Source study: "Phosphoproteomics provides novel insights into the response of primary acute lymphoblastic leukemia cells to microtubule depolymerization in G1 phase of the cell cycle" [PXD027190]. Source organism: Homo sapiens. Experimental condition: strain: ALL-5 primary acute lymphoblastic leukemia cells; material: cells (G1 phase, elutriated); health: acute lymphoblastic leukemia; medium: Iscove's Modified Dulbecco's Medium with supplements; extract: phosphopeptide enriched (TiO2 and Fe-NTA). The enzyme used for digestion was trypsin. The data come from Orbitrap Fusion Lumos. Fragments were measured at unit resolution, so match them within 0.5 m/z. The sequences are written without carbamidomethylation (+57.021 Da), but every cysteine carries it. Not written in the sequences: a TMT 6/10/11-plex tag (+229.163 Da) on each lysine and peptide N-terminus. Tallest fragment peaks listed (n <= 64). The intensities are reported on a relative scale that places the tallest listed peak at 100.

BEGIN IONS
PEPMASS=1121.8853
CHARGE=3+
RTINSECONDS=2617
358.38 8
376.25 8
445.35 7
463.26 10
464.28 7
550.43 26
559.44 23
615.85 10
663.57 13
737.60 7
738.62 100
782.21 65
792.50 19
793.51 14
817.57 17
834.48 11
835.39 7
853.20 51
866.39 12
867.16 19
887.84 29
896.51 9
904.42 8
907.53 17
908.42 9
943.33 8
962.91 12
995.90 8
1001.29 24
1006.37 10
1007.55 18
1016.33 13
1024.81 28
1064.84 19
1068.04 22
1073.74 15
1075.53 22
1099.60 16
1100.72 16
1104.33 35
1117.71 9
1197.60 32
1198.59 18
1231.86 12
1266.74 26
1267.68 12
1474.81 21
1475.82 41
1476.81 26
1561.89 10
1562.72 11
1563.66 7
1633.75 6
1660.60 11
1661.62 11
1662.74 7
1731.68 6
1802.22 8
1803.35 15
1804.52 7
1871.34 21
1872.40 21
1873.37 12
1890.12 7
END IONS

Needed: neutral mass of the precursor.
Neutral mass: 3362.634 Da; formula: (m/z − 1.00728) × 3.

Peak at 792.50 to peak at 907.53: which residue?
Difference 115.03, in line with aspartate (D) (residue mass 115.03).

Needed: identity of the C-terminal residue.
K, lysine.

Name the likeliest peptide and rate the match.
VSTTTDS[+79.9663]PVS[+79.9663]PAQAASPFIPLDELSSK [probable] or VS[+79.9663]TTTDSPVS[+79.9663]PAQAASPFIPLDELSSK [unlikely]
The fragments leave the site open.

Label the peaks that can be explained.
376.25 [y1]; 463.26 [y2]; 550.43 [y3]; 663.57 [y4]; 792.50 [y5]; 907.53 [y6]; 1117.71 [y8]; 559.44 [y8^2+]; 615.85 [y9^2+]; 1561.89 [y12]; 834.48 [b6]; 1197.60 [b9]; 1660.60 [b13]; 1731.68 [b14]; 866.39 [b14^2+]; 358.38 [y1-H2O]; 445.35 [y2-H2O]; 782.21 [b13-H3PO4^2+]; 1633.75 [b14-H3PO4]; 896.51 [b16-H3PO4^2+]; 1099.60 [b9-H3PO4 or y8-H2O]; 1474.81 [y11 or y25^2+]; 835.39 [b6 iso1]; 908.42 [y6 iso1]; 1198.59 [b9 iso1]; 1661.62 [b13 iso1]